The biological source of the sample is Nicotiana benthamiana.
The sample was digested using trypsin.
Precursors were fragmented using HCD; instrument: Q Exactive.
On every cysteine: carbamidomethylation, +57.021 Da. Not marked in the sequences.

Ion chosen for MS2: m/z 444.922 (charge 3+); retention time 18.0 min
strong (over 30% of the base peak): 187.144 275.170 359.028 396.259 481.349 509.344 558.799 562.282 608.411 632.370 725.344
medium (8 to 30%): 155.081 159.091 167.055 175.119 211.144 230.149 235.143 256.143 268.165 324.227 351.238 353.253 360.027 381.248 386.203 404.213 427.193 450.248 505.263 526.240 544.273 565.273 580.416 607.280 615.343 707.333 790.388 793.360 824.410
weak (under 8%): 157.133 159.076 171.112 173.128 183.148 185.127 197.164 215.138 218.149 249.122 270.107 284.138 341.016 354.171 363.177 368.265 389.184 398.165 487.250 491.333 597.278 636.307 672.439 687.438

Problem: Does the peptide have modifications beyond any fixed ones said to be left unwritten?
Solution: No, none to report.

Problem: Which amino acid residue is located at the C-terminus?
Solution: K (lysine).

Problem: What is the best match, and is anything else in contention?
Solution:
- KGPLIVYGTEGAK 99%

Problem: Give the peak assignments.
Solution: 218.149 y(2); 275.170 y(3); 404.213 y(4); 505.263 y(5); 562.282 y(6); 725.344 y(7); 363.177 y(7)²⁺; 824.410 y(8); 396.259 b(4); 509.344 b(5); 608.411 b(6); 386.203 y(4)-H2O; 487.250 y(5)-H2O; 544.273 y(6)-H2O; 707.333 y(7)-H2O; 354.171 y(7)-H2O²⁺; 491.333 b(5)-H2O; 368.265 a(4); 481.349 a(5); 580.416 a(6); 155.081 GP internal; 159.076 GT internal; 183.148 PL-CO internal; 211.144 PL internal; 268.165 GPL internal; 324.227 PLI internal; 381.248 GPLI internal

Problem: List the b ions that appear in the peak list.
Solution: b4, b5 and b6.

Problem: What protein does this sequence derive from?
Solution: 60S ribosomal protein L4-like (LOC104220005, A0A1U7VRV3, Nicotiana sylvestris), residues 208 to 220 (not unique: other genes encoding it, 6).

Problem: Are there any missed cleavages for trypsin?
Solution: No cut occurred after K1, so the count is 1.

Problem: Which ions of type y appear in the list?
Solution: y2, y3, y4, y5, y6, y7 and y8.